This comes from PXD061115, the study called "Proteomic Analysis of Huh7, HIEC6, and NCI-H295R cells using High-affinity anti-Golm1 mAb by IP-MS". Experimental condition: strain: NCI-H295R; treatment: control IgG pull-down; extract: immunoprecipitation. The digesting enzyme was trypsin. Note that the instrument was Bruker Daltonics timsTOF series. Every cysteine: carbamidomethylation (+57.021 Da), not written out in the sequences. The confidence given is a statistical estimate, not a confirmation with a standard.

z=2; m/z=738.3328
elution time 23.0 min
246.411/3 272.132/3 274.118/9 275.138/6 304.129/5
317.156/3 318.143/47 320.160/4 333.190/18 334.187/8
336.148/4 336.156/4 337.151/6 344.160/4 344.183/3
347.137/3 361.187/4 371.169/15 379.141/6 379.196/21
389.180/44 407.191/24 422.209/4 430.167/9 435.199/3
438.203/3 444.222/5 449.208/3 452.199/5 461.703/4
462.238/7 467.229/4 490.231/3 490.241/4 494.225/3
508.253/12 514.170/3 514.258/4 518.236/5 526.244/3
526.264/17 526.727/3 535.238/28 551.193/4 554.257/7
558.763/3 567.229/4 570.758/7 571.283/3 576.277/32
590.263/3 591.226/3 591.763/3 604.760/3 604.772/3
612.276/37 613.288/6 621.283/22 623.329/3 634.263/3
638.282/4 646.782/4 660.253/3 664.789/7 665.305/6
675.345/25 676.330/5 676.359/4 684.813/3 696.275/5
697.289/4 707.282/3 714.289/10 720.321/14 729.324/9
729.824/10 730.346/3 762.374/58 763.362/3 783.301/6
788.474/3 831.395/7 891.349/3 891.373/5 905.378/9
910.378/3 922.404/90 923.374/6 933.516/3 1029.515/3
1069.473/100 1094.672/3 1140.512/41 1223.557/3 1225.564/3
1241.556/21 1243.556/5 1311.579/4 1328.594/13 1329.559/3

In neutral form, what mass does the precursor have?
1474.651 Da; that is (m/z − 1.00728) times 2.

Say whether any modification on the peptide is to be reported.
No, none.

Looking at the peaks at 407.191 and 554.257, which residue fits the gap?
Here the gap is 147.066, a match for phenylalanine (F) with its residue mass of 147.068.

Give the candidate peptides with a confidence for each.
{"FSTAFCSVNEWK": "almost certain, 99%"}

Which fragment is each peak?
y8 (1069.473) | y7 (922.404) | y6 (762.374) | b3-H2O (318.143) | b4-H2O (389.180) | y9 (1140.512) | y10-H2O^2 (612.276) | y4 (576.277) | y8^2 (535.238) | y5 (675.345) | b4 (407.191) | y10^2 (621.283) | y10 (1241.556) | a4 (379.196) | y2 (333.190) | a5 (526.264) | y11 (1328.594) | b6 (714.289) | precursor-NH3^2 (729.824) | precursor-H2O^2 (729.324) | NEW internal (430.167) | y7-NH3 (905.378) | y9^2 (570.758) | y3 (462.238) | b5 (554.257) | y11^2 (664.789) | b7-H2O (783.301) | AFC internal (379.141) | b6-H2O (696.275) | y3-H2O (444.222) | b3 (336.156) | TAF internal (320.160) | y11-NH3 (1311.579) | y7^2 (461.703) | y10-H2O (1223.557) | b11 (1329.559) | CSV internal (347.137) | y8-NH3^2 (526.727)